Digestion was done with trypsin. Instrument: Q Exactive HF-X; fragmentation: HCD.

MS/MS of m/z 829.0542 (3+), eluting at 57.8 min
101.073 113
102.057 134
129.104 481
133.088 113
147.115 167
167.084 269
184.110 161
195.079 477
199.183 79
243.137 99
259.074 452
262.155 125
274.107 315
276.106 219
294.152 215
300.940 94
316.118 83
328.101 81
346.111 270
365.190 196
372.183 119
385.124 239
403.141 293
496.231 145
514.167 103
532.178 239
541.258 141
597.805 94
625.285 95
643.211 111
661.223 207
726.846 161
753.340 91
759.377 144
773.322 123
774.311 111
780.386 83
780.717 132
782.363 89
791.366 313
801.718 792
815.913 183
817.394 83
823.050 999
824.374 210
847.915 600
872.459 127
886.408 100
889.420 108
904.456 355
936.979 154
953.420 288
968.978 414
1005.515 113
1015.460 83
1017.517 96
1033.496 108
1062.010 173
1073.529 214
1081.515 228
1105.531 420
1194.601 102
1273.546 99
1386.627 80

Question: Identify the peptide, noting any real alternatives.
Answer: {"QM[+15.9949]SGEEILEEEIKEAQEMAM[+15.9949]K": "99%"}

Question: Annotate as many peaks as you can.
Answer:
- y1+, 147.12
- y2+, 294.15
- y3+, 365.19
- y4+, 496.23
- y6+, 753.34
- y7+, 824.37
- y8+, 953.42
- y9+, 1081.52
- y9++, 541.26
- y10+, 1194.60
- y10++, 597.81
- y12++, 726.85
- y13++, 791.37
- y14++, 847.92
- y15++, 904.46
- y16++, 968.98
- y17++, 1033.50
- y18++, 1062.01
- y19++, 1105.53
- b2+, 276.11
- y1-H2O+, 129.10
- y8-CH4SO+, 889.42
- y9-CH4SO+, 1017.52
- y13-CH4SO++, 759.38
- y13-H2O++, 782.36
- y14-CH4SO++, 815.91
- y15-CH4SO++, 872.46
- y16-CH4SO++, 936.98
- y19-CH4SO++, 1073.53
- b3-NH3+, 346.11
- b5-NH3+, 532.18
- b6-NH3+, 661.22
- b7-H2O+, 773.32
- b7-NH3+, 774.31
- b8-H2O+, 886.41
- b9-H2O+, 1015.46
- b11-H2O+, 1273.55
- b12-H2O+, 1386.63
- a1+, 101.07
- precursor-H2O+++, 823.05
- EI internal, 243.14
- SGE internal, 274.11
- GEE internal, 316.12
- EEI internal, 372.18
- immonium E, 102.06

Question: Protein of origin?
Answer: UPF0342 protein MX635_07290 (MX635_07290, A0AAW8R8U0, Carnobacterium divergens), residues 56 to 76; number of other genes with the same peptide: 2.

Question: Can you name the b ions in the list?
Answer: b2.

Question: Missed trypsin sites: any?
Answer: Cleavage was missed after K13, for a total of 1.

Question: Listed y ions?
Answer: y1, y2, y3, y4, y6, y7, y8, y9, y10, y12, y13, y14, y15, y16, y17, y18 and y19.